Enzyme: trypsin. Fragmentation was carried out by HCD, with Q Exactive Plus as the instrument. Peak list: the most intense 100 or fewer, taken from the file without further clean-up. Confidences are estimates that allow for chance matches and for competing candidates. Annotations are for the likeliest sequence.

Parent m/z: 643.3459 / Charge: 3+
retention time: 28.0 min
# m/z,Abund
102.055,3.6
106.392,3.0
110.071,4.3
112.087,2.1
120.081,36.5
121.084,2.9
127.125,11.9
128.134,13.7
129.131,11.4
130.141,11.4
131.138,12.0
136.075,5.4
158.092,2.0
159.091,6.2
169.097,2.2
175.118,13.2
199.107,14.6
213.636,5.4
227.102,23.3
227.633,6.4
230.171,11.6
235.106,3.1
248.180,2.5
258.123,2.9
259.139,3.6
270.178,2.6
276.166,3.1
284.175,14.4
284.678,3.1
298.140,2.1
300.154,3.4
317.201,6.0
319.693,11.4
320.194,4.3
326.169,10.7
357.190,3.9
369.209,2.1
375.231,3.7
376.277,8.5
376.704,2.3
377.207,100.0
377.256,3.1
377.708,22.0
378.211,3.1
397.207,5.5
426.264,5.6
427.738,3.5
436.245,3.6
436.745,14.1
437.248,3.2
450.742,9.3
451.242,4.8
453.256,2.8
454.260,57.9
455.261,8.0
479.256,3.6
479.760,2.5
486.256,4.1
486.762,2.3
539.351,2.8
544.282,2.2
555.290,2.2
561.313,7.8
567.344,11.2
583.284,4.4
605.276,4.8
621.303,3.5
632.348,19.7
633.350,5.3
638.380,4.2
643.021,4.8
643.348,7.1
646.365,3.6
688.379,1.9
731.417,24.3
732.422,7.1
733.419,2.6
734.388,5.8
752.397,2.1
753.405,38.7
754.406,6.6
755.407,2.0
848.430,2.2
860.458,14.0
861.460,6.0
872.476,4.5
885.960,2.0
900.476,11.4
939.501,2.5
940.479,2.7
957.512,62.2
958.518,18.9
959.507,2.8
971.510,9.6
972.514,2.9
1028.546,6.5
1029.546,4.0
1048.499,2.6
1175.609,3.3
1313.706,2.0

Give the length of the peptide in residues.
Its length is 15 residues.

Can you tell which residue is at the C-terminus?
The residue is arginine (R).

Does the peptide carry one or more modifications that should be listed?
Yes. Modification entry: a TMT 6/10/11-plex tag on the N-terminus.

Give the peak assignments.
y1 +R = 175.118, y2 +T = 276.166, y3 +V = 375.231, y4 +W = 561.313, y5 +A = 632.348, y6 +V = 731.417, y7 +E = 860.458, y8 +P = 957.512, y8^2 = 479.256, y9 +A = 1028.546, y10 +F = 1175.609, b1 +[+229.1629]-S = 317.201, b2 +H = 454.260, b2^2 = 227.633, b3 +I = 567.344, b3^2 = 284.175, b4 +A = 638.380, b4^2 = 319.693, b5 +D = 753.405, b5^2 = 377.207, b6 +F = 900.476, b6^2 = 450.742, b7 +A = 971.510, b7^2 = 486.256, y1-NH3 = 158.092, y2-NH3 = 259.139, y4-NH3 = 544.282, y8-H2O = 939.501, y8-NH3 = 940.479, b2-H2O = 436.245, a2 = 426.264, a3 = 539.351, a6 = 872.476, p^3 = 643.348, internal AP = 169.097, internal PE-CO = 199.107, internal PE = 227.102, internal AW = 258.123, internal APE = 298.140, internal IAD = 300.154, internal PEV = 326.169, internal VAW = 357.190, internal APEV = 397.207, internal PEVAW = 583.284, imm E = 102.055, imm H = 110.071, imm R-NH3 = 112.087, imm F = 120.081, imm W = 159.091, tag ion = 230.171, reporter ion = 127.125, reporter ion = 128.134, reporter ion = 129.131, reporter ion = 130.141, reporter ion = 131.138, imm F iso1 = 121.084, b3^2 iso1 = 284.678, b4^2 iso1 = 320.194, b5^2 iso1 = 377.708, b5^2 iso2 = 378.211, b6^2 iso1 = 451.242, b2 iso1 = 455.261, y8^2 iso1 = 479.760, b7^2 iso1 = 486.762, y5 iso1 = 633.350, y6 iso1 = 732.422, y6 iso2 = 733.419, b5 iso1 = 754.406, b5 iso2 = 755.407, y7 iso1 = 861.460, y8 iso1 = 958.518, b7 iso1 = 972.514, y9 iso1 = 1029.546

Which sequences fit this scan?
[+229.1629]-SHIADFAPEVAWVTR
Chance of being right: 99%

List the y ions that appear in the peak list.
y1, y2, y3, y4, y5, y6, y7, y8, y9 and y10.

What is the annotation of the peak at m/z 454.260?
The signal at m/z 454.260 is annotated b2: the first 2 residues (SH), charge 1+.

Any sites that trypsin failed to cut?
Missed cleavages: none.